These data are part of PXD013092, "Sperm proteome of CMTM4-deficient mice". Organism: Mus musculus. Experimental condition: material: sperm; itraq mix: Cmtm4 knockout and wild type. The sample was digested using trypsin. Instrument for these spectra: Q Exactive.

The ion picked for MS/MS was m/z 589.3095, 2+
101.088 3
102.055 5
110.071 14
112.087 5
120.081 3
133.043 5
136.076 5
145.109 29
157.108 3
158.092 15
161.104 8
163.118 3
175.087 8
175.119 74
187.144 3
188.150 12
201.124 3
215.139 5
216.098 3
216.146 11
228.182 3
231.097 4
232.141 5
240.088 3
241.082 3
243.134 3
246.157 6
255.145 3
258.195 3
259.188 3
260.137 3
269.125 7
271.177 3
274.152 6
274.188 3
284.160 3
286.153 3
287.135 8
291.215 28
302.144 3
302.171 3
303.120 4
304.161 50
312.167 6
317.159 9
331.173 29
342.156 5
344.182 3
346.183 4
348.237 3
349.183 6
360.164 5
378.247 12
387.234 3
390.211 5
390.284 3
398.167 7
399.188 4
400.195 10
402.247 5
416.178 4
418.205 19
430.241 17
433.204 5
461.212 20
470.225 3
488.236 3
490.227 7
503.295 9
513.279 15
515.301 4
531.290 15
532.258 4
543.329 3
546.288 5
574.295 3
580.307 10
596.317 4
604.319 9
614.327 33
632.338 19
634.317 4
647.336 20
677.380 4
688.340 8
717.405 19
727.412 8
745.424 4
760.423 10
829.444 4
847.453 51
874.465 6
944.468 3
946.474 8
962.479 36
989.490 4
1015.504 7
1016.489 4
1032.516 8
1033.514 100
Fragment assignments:
* 175.119 = y1 +R
* 304.161 = y2 +E
* 433.204 = y3 +E
* 546.288 = y4 +I
* 647.336 = y5 +T
* 760.423 = y6 +L
* 847.453 = y7 +S
* 962.479 = y8 +D
* 216.146 = b1 +[+144.1021]-A
* 331.173 = b2 +D
* 418.205 = b3 +S
* 531.290 = b4 +L
* 632.338 = b5 +T
* 745.424 = b6 +I
* 874.465 = b7 +E
* 157.108 = y1-H2O
* 158.092 = y1-NH3
* 286.153 = y2-H2O
* 287.135 = y2-NH3
* 416.178 = y3-NH3
* 829.444 = y7-H2O
* 944.468 = y8-H2O
* 400.195 = b3-H2O
* 513.279 = b4-H2O
* 614.327 = b5-H2O
* 727.412 = b6-H2O
* 188.150 = a1
* 390.211 = a3
* 503.295 = a4
* 580.307 = prec-H2O(2+)
* 187.144 = internal-LT-CO
* 201.124 = internal-SL
* 215.139 = internal-LT
* 243.134 = internal-IE
* 284.160 = internal-SLT-H2O
* 302.171 = internal-SLT
* 344.182 = internal-TIE
* 102.055 = E immonium
* 112.087 = R-NH3 immonium
* 145.109 = tag ion
Likeliest peptide: [+144.1021]-ADSLTIEER, probability 0.99
Modifications: an iTRAQ 4-plex tag on the N-terminus
Elemental formula: C46[13C]3H84N13[15N]O19
Precursor error: -5.4 ppm
Intensity explained: 55%
Backbone bonds with an ion: 8 of 8
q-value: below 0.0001
Source protein: Septin-9 (Septin12, A0A2R8VJU7)
Protein positions: 194-202
Taxon: Mus musculus
Neutral mass: 1176.604 Da
Order taken from the database: none